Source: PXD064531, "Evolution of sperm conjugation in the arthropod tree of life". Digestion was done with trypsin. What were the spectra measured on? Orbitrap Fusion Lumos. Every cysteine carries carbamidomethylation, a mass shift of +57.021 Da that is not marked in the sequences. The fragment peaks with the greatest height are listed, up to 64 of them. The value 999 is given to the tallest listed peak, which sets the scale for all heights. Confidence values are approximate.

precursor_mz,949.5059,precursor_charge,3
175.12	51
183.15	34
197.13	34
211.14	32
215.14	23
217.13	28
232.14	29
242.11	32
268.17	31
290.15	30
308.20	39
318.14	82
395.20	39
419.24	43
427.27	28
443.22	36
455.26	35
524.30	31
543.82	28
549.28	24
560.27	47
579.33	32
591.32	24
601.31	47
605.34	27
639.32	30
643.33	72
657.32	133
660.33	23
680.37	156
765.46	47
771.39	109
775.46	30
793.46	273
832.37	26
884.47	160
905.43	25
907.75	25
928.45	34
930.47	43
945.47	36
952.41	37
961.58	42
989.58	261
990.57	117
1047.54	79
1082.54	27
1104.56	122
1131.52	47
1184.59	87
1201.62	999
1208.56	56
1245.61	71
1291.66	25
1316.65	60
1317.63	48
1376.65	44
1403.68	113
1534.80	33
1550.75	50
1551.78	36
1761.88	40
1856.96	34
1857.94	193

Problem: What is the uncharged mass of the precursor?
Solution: 2845.496 Da; that is (m/z − 1.00728) times 3.

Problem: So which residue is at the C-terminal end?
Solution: It is arginine (R).

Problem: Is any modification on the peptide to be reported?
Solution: No, there is none to report.

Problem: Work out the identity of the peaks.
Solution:
175.12,y1+
183.15,internal LP-CO
197.13,b2-H2O+
211.14,internal LP
215.14,b2+
268.17,b3-H2O+
308.20,internal PPL
318.14,internal PGY
395.20,internal ISHG
443.22,y3+
455.26,internal PPLF
543.82,b11++
560.27,internal PLFSD
601.31,y10++
605.34,b6-H2O+
643.33,y5+
657.32,internal PPLFSD
680.37,b7+
765.46,a8+
771.39,y6+
775.46,b8-H2O+
793.46,b8+
884.47,y7+
961.58,a10+
989.58,b10+
1047.54,y8+
1104.56,y9+
1184.59,y10-NH3+
1201.62,y10+
1316.65,y11+
1403.68,y12+
1550.75,y13+
1857.94,y16+

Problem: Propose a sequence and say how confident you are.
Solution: LTAISHGLPVPPLFSDPGYLQSLHMR
Confidence in the match: 99%